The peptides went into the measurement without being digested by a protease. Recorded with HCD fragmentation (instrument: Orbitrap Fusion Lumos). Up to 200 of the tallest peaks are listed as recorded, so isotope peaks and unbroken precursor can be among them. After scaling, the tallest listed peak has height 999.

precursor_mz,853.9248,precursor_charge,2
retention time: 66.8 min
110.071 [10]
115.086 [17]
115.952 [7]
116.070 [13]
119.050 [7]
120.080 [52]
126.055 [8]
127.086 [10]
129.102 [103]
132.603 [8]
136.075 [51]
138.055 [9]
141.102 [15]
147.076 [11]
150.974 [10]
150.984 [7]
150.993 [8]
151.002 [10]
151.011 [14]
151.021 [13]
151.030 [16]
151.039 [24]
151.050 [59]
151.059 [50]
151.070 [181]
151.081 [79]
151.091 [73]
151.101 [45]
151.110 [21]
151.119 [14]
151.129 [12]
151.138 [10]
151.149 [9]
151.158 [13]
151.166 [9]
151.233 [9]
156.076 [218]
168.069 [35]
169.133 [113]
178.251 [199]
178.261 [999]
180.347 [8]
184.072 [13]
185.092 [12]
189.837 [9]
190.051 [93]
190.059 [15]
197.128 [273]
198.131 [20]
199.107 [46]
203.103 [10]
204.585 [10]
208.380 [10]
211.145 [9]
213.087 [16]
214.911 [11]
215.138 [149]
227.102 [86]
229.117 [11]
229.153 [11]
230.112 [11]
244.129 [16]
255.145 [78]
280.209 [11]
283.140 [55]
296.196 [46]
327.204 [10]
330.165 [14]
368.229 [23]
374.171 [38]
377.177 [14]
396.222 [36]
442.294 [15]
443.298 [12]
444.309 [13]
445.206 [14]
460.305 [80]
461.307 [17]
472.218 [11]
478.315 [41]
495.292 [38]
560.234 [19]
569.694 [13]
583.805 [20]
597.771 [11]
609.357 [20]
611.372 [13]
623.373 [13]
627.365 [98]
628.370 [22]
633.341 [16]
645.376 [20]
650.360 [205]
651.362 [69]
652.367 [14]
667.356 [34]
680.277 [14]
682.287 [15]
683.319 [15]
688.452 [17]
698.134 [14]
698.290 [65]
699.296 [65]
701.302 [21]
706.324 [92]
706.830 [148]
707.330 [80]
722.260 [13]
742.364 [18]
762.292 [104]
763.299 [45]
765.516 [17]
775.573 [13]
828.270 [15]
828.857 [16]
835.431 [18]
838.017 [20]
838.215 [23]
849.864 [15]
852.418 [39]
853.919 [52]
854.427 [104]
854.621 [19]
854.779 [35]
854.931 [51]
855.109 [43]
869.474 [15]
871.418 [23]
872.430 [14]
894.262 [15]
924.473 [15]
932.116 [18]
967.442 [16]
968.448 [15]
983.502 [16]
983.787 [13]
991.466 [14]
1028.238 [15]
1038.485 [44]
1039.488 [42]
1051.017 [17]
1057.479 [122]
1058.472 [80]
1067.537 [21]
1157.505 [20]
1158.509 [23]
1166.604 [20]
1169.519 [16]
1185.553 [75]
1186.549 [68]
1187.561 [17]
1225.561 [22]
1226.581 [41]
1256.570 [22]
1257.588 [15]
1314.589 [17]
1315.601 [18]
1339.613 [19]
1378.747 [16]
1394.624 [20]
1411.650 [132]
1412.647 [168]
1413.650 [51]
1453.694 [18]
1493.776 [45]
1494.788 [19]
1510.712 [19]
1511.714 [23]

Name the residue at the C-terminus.
Histidine, H.

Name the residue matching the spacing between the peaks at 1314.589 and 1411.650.
The difference is 97.061, which corresponds to proline (P), residue mass 97.053.

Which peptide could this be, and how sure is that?
VPVPEFADSDPANIVH, 99%

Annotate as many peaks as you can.
imm(H) at 110.071; imm(F) at 120.080; y1 at 156.076; a2 at 169.133; b2 at 197.128; b2 isotope at 198.131; y2 at 255.145; internal-PAN at 283.140; b3 at 296.196; internal-NIV at 327.204; y3 at 368.229; internal-PEF at 374.171; internal-PANI at 396.222; internal-PEFA at 445.206; internal-PANIV at 495.292; internal-PEFAD at 560.234; y6 at 650.360; y6 isotope at 651.362; y6 2nd isotope at 652.367; y13++ at 706.324; y13++ isotope at 706.830; y13++ 2nd isotope at 707.330; p++ at 853.919; p++ isotope at 854.427; p++ 2nd isotope at 854.931; y9 at 967.442; y9 isotope at 968.448; y10 at 1038.485; y10 isotope at 1039.488; b10 at 1057.479; y11 at 1185.553; y11 isotope at 1186.549; y11 2nd isotope at 1187.561; b12 at 1225.561; y12 at 1314.589; y12 isotope at 1315.601; b13 at 1339.613; y13-NH3 at 1394.624; y13 at 1411.650; y13 isotope at 1412.647; y13 2nd isotope at 1413.650; y14 at 1510.712; y14 isotope at 1511.714

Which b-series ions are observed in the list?
b2, b3, b10, b12 and b13.

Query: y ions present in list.
y1, y2, y3, y6, y9, y10, y11, y12, y13 and y14.

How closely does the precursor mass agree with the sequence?
Referenced to the computed m/z of 853.9229, the error is +2.3 ppm.

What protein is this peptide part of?
Integral membrane protein 2B (ITM2B, Q9Y287), residues 132 to 147.